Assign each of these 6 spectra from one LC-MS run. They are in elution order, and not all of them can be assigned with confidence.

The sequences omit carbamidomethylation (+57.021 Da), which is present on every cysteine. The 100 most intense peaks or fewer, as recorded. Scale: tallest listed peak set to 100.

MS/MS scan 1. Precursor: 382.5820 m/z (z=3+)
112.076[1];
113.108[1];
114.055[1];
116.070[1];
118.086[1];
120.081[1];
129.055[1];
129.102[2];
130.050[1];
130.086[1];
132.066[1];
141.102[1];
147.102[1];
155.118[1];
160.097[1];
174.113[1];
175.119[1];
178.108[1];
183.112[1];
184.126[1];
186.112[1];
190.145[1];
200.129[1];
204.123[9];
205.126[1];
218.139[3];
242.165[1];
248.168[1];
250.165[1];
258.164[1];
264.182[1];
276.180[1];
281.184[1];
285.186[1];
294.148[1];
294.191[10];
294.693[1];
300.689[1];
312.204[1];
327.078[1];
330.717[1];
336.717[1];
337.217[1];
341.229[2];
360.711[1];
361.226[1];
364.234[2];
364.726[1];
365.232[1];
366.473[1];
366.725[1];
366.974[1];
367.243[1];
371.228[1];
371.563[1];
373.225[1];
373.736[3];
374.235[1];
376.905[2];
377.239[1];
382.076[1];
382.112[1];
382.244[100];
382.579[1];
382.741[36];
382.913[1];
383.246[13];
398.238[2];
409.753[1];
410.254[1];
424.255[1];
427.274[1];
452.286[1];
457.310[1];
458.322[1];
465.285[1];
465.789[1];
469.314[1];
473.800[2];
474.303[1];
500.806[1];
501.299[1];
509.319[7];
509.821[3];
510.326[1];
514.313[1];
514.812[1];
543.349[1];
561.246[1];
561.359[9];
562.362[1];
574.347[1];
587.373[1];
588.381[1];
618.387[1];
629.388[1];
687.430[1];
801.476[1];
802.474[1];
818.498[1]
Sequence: KAKNIFRIR [99%]
Fragment assignments:
120.081: Imm-F
175.119: y1
183.112: b2-NH3
376.905: p-NH3+++
377.239: p-NH3+++ isotope
382.579: p+++
382.913: p+++ isotope
409.753: y6++
410.254: y6++ isotope
427.274: y3-NH3
465.285: y7-NH3++
465.789: y7-NH3++ isotope
473.800: y7++
474.303: y7++ isotope
500.806: y8-NH3++
509.319: y8++
509.821: y8++ isotope
510.326: y8++ 2nd isotope
574.347: y4-NH3
687.430: y5-NH3
801.476: y6-NH3
802.474: y6-NH3 isotope
818.498: y6

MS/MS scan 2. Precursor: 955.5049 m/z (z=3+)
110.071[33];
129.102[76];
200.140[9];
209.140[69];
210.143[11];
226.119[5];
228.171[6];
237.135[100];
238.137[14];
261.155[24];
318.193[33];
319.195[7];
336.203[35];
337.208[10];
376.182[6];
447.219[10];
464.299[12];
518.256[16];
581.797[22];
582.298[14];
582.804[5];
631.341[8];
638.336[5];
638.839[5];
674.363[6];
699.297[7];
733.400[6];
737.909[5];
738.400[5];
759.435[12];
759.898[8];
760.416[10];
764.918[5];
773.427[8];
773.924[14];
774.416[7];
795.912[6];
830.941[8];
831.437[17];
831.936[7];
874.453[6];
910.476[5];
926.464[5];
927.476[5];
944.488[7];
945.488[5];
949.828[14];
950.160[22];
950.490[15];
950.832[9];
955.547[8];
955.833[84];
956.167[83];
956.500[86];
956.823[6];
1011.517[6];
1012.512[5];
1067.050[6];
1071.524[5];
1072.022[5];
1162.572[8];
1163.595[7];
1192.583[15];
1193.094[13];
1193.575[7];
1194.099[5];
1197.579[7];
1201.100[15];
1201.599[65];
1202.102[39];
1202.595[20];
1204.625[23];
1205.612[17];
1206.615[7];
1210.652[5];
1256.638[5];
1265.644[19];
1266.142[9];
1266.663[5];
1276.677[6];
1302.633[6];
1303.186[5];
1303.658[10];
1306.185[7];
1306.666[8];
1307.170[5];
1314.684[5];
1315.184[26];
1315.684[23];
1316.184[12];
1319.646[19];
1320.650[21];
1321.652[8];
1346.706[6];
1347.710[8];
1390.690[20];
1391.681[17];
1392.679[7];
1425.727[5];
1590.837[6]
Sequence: THYKAQKTM(ox)IQKDLDKEFDRKGPA [80%] / KDLYEDKNIRIPERFQKVSEQTQ [5%]
Another sequence also explains some of the peaks.
Fragment assignments for the leading candidate:
110.071: Imm-H
226.119: y3-H2O
581.797: y10++
582.298: y10++ isotope
582.804: y10++ 2nd isotope
638.336: y11++
638.839: y11++ isotope
737.909: b12++
759.898: y13++
949.828: p-NH3+++
950.160: p-NH3+++ isotope
950.490: p-NH3+++ 2nd isotope
950.832: p-NH3+++ 3rd isotope
1162.572: y10
1201.599: b10-NH3
1202.595: b10-NH3 isotope
1346.706: b11
1347.710: b11 isotope
1390.690: y12
1391.681: y12 isotope
1392.679: y12 2nd isotope

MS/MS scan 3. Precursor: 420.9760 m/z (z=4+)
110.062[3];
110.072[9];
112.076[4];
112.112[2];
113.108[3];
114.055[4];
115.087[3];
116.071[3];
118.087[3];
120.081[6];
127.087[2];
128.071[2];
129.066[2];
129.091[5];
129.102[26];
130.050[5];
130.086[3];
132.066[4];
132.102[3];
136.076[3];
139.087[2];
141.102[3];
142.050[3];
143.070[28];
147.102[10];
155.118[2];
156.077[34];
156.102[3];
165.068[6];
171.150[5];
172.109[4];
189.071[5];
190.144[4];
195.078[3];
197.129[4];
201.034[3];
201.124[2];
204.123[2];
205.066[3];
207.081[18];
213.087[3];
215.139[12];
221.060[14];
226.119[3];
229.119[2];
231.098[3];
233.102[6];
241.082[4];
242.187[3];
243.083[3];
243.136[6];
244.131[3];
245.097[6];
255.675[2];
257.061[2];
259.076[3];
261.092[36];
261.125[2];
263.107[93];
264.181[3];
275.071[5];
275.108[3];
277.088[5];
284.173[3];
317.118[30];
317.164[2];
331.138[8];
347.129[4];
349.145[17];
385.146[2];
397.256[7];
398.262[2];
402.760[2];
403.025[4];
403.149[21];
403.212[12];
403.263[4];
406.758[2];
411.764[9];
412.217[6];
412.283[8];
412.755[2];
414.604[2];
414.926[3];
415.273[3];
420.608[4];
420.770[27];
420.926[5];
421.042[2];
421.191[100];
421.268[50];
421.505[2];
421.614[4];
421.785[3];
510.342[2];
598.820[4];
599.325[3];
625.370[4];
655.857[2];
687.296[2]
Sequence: LEELDKAQEDILKH [90%]
Fragment assignments:
110.072: Imm-H
156.077: y1
215.139: a2
243.136: b2
255.675: y4++
284.173: y2
397.256: y3
398.262: y3 isotope
510.342: y4
598.820: y10++
599.325: y10++ isotope
625.370: y5

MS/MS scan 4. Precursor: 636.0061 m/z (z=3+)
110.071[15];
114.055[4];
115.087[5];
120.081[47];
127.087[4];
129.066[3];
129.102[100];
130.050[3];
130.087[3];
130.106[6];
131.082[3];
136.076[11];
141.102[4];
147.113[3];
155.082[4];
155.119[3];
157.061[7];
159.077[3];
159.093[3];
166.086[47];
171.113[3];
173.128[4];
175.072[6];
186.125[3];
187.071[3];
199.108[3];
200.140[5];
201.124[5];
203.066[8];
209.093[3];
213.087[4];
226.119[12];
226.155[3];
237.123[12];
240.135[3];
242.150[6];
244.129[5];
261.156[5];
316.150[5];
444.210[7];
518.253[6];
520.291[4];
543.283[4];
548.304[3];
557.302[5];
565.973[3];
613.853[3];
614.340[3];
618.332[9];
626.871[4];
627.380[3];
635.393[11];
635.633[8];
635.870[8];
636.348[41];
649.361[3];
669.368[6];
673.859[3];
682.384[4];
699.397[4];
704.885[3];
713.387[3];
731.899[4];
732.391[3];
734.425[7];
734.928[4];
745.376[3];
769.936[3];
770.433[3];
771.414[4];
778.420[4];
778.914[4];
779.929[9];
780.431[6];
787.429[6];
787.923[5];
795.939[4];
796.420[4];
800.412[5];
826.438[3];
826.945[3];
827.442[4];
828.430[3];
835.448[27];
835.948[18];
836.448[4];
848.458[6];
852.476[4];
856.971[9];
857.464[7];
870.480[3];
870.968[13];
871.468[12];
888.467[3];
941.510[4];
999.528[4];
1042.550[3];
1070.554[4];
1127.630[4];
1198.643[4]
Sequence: SDIQVKELEKRASGQAF [99%]
Fragment assignments:
120.081: Imm-F
166.086: y1
175.072: a2
203.066: b2
237.123: y2
316.150: b3
444.210: b4
543.283: b5
618.332: y11++
673.859: y12-NH3++
699.397: b12++
731.899: y13++
771.414: b14++
787.429: y14-NH3++
795.939: y14++
800.412: b7
826.438: b15-H2O++
826.945: b15-H2O++ isotope
827.442: b15-H2O++ 2nd isotope
835.448: b15++
835.948: b15++ isotope
836.448: b15++ 2nd isotope
852.476: y15++
870.968: b16++
871.468: b16++ isotope
1042.550: b9

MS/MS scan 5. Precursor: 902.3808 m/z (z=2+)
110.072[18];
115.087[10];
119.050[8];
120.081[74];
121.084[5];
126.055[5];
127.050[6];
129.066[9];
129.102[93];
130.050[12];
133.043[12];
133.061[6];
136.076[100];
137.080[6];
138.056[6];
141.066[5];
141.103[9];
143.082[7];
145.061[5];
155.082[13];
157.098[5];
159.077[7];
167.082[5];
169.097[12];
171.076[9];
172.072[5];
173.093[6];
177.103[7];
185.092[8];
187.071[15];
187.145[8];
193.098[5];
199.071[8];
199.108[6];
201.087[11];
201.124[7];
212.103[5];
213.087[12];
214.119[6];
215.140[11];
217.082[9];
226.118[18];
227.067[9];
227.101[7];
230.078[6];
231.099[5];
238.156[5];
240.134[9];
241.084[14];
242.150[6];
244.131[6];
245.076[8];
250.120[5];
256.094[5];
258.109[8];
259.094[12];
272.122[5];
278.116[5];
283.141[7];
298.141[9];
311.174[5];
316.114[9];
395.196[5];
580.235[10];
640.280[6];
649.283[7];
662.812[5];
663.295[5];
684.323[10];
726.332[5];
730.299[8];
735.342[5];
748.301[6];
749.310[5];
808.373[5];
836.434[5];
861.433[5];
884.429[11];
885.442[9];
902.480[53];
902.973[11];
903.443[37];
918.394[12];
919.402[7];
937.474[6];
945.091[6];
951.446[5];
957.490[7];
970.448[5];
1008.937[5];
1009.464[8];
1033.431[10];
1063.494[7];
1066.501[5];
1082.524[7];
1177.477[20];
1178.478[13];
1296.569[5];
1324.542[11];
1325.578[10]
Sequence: TDGHSSYGLDSGFCTIS [90%]
Fragment assignments:
110.072: Imm-H
120.081: Imm-F
121.084: Imm-F isotope
133.043: Imm-C(cam)
136.076: Imm-Y
137.080: Imm-Y isotope
199.071: b2-H2O
201.124: y2-H2O
217.082: b2
256.094: b3-H2O
580.235: b12-H2O++
748.301: b7
749.310: b7 isotope
918.394: b9
919.402: b9 isotope
1033.431: b10
1177.477: b12
1178.478: b12 isotope
1324.542: b13

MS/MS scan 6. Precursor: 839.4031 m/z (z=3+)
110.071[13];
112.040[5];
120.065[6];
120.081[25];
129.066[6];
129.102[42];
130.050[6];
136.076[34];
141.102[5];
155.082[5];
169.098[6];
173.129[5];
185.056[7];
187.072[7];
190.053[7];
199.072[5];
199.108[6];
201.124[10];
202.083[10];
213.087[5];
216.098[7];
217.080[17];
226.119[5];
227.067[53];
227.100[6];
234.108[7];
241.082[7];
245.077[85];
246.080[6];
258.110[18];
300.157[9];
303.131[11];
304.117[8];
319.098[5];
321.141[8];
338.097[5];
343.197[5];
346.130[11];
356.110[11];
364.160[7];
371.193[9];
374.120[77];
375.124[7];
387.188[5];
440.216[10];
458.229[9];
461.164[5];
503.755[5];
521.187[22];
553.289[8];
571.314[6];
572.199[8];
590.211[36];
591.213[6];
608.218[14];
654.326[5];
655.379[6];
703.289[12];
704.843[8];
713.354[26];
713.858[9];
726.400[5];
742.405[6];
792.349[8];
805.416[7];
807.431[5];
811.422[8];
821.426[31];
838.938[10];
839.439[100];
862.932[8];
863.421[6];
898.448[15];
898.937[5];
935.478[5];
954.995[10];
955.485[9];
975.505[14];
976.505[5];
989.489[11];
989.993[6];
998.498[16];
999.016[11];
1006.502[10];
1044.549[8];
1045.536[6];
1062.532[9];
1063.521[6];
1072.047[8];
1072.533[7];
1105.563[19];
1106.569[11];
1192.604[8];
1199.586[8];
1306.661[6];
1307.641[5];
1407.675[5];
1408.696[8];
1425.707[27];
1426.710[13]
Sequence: (ac)-SDEFSLADALPEHSPAKTSAVSNT [99%]
Fragment assignments:
110.071: Imm-H
120.065: y1
120.081: Imm-F
130.050: b1
141.102: int(PA-CO)
169.098: int(PA)
173.129: int(SL-CO)
187.072: int(AD)
201.124: int(SL)
202.083: int(SN)
216.098: y2-H2O
217.080: a2
227.067: b2-H2O
234.108: y2
245.077: b2
246.080: b2 isotope
258.110: int(ADA)
300.157: int(LAD)
303.131: y3-H2O
304.117: y3-NH3
321.141: y3
346.130: a3
356.110: b3-H2O
364.160: int(PEH)
371.193: int(LADA)
374.120: b3
375.124: b3 isotope
387.188: int(SLAD)
521.187: b4
590.211: b5-H2O
591.213: b5-H2O isotope
608.218: b5
703.289: b6-H2O
704.843: y14-NH3++
713.354: y14++
713.858: y14++ isotope
792.349: b7
805.416: y16++
807.431: y8
862.932: y17++
898.448: y18++
954.995: y19++
975.505: y10
976.505: y10 isotope
989.489: y20-H2O++
989.993: y20-H2O++ isotope
998.498: y20++
1044.549: y11-H2O
1045.536: y11-NH3
1062.532: y11
1063.521: y21-NH3++
1072.047: y21++
1199.586: y12
1407.675: y14-H2O
1408.696: y14-NH3
1425.707: y14
1426.710: y14 isotope

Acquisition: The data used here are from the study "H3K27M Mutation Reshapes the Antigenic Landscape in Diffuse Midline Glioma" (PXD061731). The origin of the sample is Homo sapiens. The study asks how the H3K27M histone mutation shapes HLA class I peptide presentation in paediatric diffuse midline glioma. Patient-derived H3K27M-mutant cell lines and isogenic lines with the mutant allele knocked out were profiled by immunopeptidomics, basal and after IFN-gamma stimulation. This subset holds the untreated BT245 parental and knockout samples, each as two acetonitrile fraction pools. Recorded for this sample: strain: BT245; material: cells; genotype: H3K27M knockout (mutant H3F3A allele disrupted); health: diffuse midline glioma, H3K27-altered; treatment: untreated; medium: tumour stem medium; extract: HLA class I immunoprecipitation (W6/32). Was there a digestion step? No, the peptides were measured without protease treatment. Spectra were acquired by HCD fragmentation; the instrument was Orbitrap Exploris 480.